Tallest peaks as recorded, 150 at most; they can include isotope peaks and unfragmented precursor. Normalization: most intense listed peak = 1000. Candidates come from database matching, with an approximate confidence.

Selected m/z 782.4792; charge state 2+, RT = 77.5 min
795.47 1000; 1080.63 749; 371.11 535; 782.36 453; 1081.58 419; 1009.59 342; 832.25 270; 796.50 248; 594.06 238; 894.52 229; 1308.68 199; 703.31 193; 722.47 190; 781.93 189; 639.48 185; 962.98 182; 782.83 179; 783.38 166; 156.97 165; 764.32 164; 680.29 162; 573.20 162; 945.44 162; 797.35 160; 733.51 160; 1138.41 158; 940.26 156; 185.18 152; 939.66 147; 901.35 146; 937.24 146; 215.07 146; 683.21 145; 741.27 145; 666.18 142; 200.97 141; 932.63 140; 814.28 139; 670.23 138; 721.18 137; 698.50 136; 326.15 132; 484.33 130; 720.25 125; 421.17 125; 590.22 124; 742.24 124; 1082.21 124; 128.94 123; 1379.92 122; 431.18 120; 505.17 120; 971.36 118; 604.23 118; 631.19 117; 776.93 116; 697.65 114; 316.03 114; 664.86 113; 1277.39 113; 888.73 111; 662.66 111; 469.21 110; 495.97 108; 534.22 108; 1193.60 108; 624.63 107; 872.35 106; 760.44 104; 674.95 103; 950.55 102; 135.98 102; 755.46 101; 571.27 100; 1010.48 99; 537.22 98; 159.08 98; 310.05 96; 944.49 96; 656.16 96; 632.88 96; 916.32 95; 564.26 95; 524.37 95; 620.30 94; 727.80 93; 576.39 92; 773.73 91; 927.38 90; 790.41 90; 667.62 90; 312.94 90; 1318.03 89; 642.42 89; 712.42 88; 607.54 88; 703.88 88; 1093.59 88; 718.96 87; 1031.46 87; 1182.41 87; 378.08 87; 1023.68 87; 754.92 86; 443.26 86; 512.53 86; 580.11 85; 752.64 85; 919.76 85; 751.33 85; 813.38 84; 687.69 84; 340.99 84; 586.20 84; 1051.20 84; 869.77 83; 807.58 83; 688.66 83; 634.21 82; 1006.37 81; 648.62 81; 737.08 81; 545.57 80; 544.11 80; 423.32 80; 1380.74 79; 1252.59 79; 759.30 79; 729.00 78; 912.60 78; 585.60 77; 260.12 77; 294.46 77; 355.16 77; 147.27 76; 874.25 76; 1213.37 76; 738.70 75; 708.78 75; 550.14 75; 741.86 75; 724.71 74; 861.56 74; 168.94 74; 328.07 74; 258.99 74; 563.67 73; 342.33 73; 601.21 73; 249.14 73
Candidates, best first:
1. LAADIADVPLIILAR (confidence 99%)
Calculated mass: 1562.9396 Da; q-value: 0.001; Stretches of unproven order: L1-A2, L10-R15
Labelled peaks: 698.50: y6, 795.47: y7, 894.52: y8, 1009.59: y9, 1080.63: y10, 1193.60: y11, 1308.68: y12, 185.18: b2, 371.11: b4, 484.33: b5, 670.23: b7, 537.22: b6-H2O, 751.33: b8-H2O, 156.97: a2 or y1-H2O, 796.50: y7 iso1, 1010.48: y9 iso1, 1081.58: y10 iso1

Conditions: 100–120 l seawater filtered on 3 µm and 0.2 µm filters; SDS/HEPES extraction, magnetic bead (SP3) cleanup, trypsin digestion; C18 nanoLC, 100-min gradient, Orbitrap Fusion DDA with ion-trap MS/MS; label-free spectral counting. Cleavage enzyme: trypsin. Which instrument? Orbitrap Fusion. Low-resolution MS/MS; allow 0.5 m/z on fragment masses.